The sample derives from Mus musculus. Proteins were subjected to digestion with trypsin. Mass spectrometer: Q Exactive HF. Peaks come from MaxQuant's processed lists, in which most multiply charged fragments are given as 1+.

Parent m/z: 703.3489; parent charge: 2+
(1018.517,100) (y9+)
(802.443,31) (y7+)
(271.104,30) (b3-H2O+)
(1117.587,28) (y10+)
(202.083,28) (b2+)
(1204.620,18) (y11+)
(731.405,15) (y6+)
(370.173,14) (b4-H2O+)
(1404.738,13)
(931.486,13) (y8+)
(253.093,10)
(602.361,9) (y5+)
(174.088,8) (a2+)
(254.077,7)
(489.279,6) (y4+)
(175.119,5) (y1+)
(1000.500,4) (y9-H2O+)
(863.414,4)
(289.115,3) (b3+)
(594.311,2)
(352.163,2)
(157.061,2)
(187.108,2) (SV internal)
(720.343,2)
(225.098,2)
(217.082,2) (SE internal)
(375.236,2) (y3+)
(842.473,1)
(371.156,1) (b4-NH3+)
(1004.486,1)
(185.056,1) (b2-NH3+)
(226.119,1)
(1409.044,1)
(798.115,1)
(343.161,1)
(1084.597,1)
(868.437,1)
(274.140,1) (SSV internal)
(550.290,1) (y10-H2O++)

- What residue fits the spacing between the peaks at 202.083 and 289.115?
  Measured gap 87.032 versus residue mass 87.032: a match to serine (S).

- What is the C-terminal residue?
  It is arginine (R).

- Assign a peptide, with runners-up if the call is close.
  NSSVSEAELNTVR (99%)

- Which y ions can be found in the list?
  y1, y3, y4, y5, y6, y7, y8, y9, y10 and y11.

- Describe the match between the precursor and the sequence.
  By calculation the m/z is 703.3495, which means an error of -0.9 ppm.

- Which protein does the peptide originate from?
  Probable JmjC domain-containing histone demethylation protein 2C (Jmjd1c, Q69ZK6), residues 1307 to 1319.